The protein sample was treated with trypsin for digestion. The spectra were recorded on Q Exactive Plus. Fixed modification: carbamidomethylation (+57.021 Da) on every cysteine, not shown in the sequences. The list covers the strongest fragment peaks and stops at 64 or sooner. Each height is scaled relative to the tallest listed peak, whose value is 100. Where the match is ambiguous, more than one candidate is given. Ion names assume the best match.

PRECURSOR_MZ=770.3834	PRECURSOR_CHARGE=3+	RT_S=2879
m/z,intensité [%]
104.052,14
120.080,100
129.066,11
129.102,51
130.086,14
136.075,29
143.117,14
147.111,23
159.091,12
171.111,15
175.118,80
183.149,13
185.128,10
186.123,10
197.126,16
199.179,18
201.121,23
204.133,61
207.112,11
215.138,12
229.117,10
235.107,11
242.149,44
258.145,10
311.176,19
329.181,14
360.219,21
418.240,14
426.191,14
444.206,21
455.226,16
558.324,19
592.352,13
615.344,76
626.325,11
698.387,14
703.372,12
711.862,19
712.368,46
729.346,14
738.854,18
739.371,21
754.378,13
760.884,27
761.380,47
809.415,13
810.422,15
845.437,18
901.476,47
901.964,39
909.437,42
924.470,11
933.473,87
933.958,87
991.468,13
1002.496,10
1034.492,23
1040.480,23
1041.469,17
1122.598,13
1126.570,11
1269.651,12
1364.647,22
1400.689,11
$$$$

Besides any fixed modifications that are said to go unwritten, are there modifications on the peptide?
Yes, the peptide has oxidation on M16.

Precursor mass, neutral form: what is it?
With 1.00728 as the proton mass, (m/z − 1.00728) × 3 = 2308.128 Da.

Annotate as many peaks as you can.
104.05 is immonium M, 120.08 is immonium F, 129.07 is b2, 129.10 is y1-H2O, 130.09 is y1-NH3, 143.12 is int. GL-CO, 147.11 is y1, 171.11 is int. GL, 185.13 is int. IA, 186.12 is y2-H2O, 201.12 is int. LS, 204.13 is y2, 207.11 is int. SF-CO, 235.11 is int. SF, 242.15 is b3, 258.15 is int. GLS, 311.18 is b4-H2O, 329.18 is b4, 360.22 is y4, 426.19 is b5-H2O, 444.21 is b5, 455.23 is y9²⁺, 558.32 is y6, 592.35 is int. PGRPIA, 615.34 is y7, 626.33 is b13-H2O²⁺, 754.38 is b8, 909.44 is y9, 924.47 is y18-H2O²⁺, 933.47 is y18²⁺, 1002.50 is y20-CH4SO²⁺, 1034.49 is y20²⁺, 1040.48 is y10, 1122.60 is b12, 1269.65 is b13, 1400.69 is b14

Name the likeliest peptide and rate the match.
  AGLSDPGRPIASFMFM[Oxidation]GPTGVGK (99%)

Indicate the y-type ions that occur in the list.
y1, y2, y4, y6, y7, y9, y10, y18 and y20.